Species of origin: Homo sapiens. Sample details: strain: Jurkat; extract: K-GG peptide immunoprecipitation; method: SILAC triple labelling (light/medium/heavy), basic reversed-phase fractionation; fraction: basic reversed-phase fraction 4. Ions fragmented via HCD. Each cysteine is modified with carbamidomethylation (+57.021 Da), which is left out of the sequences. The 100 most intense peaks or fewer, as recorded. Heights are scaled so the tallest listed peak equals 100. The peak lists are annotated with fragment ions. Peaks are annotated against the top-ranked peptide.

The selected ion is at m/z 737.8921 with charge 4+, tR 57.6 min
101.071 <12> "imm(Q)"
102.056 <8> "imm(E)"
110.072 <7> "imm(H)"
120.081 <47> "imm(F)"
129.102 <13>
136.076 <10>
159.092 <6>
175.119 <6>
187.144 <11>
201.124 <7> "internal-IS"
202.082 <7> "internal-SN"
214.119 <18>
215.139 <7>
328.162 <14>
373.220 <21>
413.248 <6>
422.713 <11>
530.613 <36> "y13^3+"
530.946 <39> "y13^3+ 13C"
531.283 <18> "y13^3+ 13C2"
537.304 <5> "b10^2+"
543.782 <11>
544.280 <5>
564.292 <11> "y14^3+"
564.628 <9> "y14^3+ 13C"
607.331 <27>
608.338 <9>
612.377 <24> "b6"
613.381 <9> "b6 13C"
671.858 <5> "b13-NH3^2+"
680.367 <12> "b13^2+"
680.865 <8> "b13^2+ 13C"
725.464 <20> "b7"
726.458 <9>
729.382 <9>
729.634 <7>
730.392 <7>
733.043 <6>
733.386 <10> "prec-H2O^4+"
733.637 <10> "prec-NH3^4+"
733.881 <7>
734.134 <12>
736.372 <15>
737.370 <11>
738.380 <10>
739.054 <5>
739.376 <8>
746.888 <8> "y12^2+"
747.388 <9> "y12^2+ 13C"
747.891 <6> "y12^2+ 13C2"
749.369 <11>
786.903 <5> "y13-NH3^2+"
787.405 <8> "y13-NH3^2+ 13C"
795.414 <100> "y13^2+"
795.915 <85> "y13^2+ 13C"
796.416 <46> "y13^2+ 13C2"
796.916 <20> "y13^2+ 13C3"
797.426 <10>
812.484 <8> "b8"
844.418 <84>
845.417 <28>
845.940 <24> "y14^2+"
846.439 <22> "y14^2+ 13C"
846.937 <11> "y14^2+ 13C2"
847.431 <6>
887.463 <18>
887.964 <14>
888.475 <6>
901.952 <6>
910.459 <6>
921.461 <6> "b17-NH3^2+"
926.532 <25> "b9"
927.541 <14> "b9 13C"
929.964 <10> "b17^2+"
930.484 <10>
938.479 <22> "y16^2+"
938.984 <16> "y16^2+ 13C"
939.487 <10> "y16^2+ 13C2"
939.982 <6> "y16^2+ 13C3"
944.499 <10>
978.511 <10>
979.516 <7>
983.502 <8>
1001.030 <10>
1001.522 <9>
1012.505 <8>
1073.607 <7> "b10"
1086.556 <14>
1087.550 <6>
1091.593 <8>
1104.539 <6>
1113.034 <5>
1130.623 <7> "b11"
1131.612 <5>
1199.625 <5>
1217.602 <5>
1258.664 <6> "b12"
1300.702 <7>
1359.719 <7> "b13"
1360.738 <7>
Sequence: KALEGIISNFGQTPCQ(+0.98)LLKEPHPTRL
Confidence in the match: 0.90
Competing matches: none
Chemical formula: C131H214N36O39S | Theoretical neutral mass: 2947.5590 Da | Matched intensity: 56% | Source protein: Neurobeachin-like protein 2 (NBEAL2, Q6ZNJ1) | Neutral mass: 2947.539 Da